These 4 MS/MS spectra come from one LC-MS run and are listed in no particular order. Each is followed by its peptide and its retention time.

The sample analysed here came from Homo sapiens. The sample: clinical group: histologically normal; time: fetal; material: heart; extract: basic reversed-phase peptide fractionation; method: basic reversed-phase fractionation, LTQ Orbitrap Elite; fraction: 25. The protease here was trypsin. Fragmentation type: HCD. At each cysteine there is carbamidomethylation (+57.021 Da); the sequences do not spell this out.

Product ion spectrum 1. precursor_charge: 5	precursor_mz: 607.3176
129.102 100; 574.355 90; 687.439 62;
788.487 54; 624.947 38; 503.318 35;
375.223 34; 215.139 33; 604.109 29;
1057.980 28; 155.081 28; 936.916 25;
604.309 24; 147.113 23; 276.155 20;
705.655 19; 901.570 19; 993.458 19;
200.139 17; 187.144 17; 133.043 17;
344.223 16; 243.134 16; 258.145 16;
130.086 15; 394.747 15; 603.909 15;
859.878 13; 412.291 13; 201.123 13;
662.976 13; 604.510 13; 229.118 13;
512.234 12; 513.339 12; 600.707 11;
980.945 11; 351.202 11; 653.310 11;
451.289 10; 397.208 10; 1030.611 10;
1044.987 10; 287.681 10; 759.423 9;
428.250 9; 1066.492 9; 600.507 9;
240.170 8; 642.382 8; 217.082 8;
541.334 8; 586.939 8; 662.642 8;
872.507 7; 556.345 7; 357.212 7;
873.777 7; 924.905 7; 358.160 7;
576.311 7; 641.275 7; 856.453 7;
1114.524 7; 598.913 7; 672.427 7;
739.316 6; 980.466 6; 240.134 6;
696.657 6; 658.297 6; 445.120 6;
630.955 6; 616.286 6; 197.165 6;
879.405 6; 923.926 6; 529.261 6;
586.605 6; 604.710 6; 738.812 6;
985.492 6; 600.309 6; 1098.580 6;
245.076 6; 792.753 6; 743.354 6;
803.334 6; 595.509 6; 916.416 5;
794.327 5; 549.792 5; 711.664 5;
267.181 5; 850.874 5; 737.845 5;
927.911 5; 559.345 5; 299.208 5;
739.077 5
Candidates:
- (+43.01)-KLEDECSELKRDIDDLELTLAKVEK [very strong]
Fragment ions: 129.102 -> y1-H2O, 130.086 -> y1-NH3, 133.043 -> imm(C(cam)), 147.113 -> y1, 187.144 -> internal LT-CO, 200.139 -> internal AK, 201.123 -> internal DI-CO, 215.139 -> internal LT, 217.082 -> internal SE, 229.118 -> internal DI, 243.134 -> internal LE, 245.076 -> internal ED, 258.145 -> y2-H2O, 267.181 -> b2-H2O, 276.155 -> y2, 287.681 -> y5++, 299.208 -> internal AKV, 344.223 -> y6++, 357.212 -> y3-H2O, 358.160 -> internal LED, 375.223 -> y3, 394.747 -> y7++, 397.208 -> b3-NH3, 412.291 -> internal LAKV, 428.250 -> internal AKVE, 451.289 -> y8++, 503.318 -> y4, 512.234 -> b4-NH3, 529.261 -> b4, 556.345 -> y5-H2O, 574.355 -> y5, 603.909 -> precursor-NH3^5, 604.109 -> precursor-NH3^5 isotope, 604.309 -> precursor-NH3^5 2nd isotope, 604.510 -> precursor-NH3^5 3rd isotope, 641.275 -> b5-NH3, 658.297 -> b5, 687.439 -> y6, 739.077 -> y19+++, 788.487 -> y7, 873.777 -> y22+++, 879.405 -> b14-NH3++, 901.570 -> y8, 936.916 -> b15-NH3++, 993.458 -> b16-NH3++, 1030.611 -> y9, 1057.980 -> b17-NH3++, 1066.492 -> b17++, 1114.524 -> b18-NH3++
Eluted at 73.5 min

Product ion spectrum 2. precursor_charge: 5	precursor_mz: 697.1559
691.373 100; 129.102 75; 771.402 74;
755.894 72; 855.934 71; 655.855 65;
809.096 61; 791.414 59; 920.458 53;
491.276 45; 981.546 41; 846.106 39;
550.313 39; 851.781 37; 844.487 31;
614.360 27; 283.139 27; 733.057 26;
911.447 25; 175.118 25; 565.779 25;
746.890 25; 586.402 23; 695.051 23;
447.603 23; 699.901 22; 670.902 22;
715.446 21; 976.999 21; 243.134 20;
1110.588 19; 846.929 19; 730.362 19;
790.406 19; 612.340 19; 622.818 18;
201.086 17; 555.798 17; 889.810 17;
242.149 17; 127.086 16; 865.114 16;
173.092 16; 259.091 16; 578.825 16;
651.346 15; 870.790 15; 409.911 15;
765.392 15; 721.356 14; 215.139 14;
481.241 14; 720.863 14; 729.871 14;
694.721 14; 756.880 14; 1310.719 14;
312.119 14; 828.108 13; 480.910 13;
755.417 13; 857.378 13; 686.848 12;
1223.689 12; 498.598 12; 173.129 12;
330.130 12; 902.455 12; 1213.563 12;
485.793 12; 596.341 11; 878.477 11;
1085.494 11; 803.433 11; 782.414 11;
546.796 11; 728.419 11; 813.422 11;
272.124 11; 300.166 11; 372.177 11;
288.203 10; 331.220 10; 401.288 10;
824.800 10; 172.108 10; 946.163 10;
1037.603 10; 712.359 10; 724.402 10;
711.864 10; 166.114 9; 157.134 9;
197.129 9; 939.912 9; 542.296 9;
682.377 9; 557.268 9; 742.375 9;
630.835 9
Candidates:
- (+43.01)-KQLEAEKMELQSALEEAEASLEHEEGKILR [very strong]
Fragment ions: 172.108 -> b1, 173.092 -> internal EA-CO, 175.118 -> y1, 201.086 -> internal EA, 215.139 -> internal LE-CO, 242.149 -> internal QL, 243.134 -> internal LE, 259.091 -> internal EE, 272.124 -> internal AEA, 283.139 -> b2-NH3, 288.203 -> y2, 300.166 -> b2, 312.119 -> internal EAE-H2O, 330.130 -> internal EAE, 372.177 -> internal LEE, 401.288 -> y3, 491.276 -> y8++, 542.296 -> b4, 546.796 -> y9-H2O++, 555.798 -> y9++, 557.268 -> b9-NH3++, 565.779 -> b9++, 586.402 -> y5, 612.340 -> y10++, 655.855 -> y11++, 682.377 -> y12-H2O++, 691.373 -> y12++, 715.446 -> y6, 720.863 -> b12-H2O++, 721.356 -> b12-NH3++, 729.871 -> b12++, 742.375 -> b6, 746.890 -> y13-H2O++, 755.894 -> y13++, 756.880 -> b13-NH3++, 765.392 -> b13++, 782.414 -> y14-H2O++, 791.414 -> y14++, 813.422 -> b14-NH3++, 844.487 -> y7, 846.929 -> y15-H2O++, 855.934 -> y15++, 911.447 -> y16-H2O++, 920.458 -> y16++, 976.999 -> y17++, 981.546 -> y8, 1110.588 -> y9, 1310.719 -> y11
Eluted at 71.2 min

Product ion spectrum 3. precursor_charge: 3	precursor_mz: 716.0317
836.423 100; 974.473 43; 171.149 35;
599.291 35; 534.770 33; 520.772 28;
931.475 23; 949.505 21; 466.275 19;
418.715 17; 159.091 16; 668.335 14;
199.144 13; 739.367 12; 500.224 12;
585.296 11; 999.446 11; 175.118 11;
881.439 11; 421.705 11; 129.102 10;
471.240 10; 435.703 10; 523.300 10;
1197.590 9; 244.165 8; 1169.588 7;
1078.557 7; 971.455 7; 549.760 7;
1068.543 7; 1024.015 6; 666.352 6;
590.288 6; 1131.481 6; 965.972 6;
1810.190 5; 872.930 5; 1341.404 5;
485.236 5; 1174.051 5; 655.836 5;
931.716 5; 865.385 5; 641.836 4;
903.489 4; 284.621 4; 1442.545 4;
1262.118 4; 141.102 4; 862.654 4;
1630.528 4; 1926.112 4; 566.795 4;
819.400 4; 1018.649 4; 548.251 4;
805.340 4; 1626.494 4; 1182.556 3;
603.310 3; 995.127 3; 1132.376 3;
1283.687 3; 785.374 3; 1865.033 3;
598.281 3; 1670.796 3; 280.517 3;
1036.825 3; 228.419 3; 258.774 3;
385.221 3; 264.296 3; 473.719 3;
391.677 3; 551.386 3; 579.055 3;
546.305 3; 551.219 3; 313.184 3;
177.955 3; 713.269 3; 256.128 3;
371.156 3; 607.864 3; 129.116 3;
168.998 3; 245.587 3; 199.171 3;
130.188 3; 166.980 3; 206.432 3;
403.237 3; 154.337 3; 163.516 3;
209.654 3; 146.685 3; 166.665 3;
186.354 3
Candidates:
- VVWFRNEHELPASDKYR [very strong]
Fragment ions: 159.091 -> imm(W), 171.149 -> a2, 175.118 -> y1, 199.144 -> b2, 256.128 -> internal PAS, 371.156 -> internal PASD, 385.221 -> b3, 418.715 -> y7++, 466.275 -> y3, 534.770 -> b8++, 590.288 -> b9-H2O++, 599.291 -> b9++, 655.836 -> b10++, 668.335 -> y5, 739.367 -> y6, 819.400 -> y7-NH3, 836.423 -> y7, 881.439 -> y14++, 931.475 -> b7, 949.505 -> y8, 974.473 -> y15++, 1024.015 -> y16++, 1068.543 -> b8, 1078.557 -> y9
Eluted at 36.2 min

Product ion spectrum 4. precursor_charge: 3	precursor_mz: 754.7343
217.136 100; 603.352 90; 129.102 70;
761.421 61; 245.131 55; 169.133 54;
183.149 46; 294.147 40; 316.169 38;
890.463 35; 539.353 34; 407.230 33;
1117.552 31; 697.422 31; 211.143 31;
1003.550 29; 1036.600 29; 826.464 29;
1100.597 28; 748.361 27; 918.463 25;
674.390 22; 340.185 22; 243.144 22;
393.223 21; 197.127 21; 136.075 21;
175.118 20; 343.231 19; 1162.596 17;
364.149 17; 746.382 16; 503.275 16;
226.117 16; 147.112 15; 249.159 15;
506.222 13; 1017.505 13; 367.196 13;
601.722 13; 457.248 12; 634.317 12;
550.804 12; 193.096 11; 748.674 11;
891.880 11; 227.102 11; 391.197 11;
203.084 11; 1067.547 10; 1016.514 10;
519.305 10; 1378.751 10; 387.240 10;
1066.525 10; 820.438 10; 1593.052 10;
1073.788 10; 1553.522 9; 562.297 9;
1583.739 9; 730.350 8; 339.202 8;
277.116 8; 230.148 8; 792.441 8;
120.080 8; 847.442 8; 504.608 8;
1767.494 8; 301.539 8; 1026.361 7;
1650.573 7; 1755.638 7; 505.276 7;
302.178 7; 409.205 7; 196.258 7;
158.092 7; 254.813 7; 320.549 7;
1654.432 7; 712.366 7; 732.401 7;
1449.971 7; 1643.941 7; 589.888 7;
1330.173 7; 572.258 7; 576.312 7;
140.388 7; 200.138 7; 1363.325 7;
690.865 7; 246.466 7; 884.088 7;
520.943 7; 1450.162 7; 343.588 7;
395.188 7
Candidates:
- IMAVNKYGVGEPLESAPVLM(+15.99)K [very strong]
Fragment ions: 129.102 -> y1-H2O, 136.075 -> imm(Y), 147.112 -> y1, 217.136 -> a2, 230.148 -> y2-CH4SO, 245.131 -> b2, 294.147 -> y2, 302.178 -> y5++, 316.169 -> b3, 340.185 -> internal EPL, 343.231 -> y3-CH4SO, 407.230 -> y3, 457.248 -> internal PVLM(+15.99), 505.276 -> internal VNKY, 539.353 -> y5-CH4SO, 550.804 -> y10++, 603.352 -> y5, 674.390 -> y6, 697.422 -> y7-CH4SO, 761.421 -> y7, 792.441 -> a7, 820.438 -> b7, 826.464 -> y8-CH4SO, 890.463 -> y8, 1003.550 -> y9, 1016.514 -> b10-NH3, 1036.600 -> y10-CH4SO, 1066.525 -> y20-NH3++, 1100.597 -> y10, 1162.596 -> b11, 1378.751 -> y14-CH4SO
Eluted at 46.9 min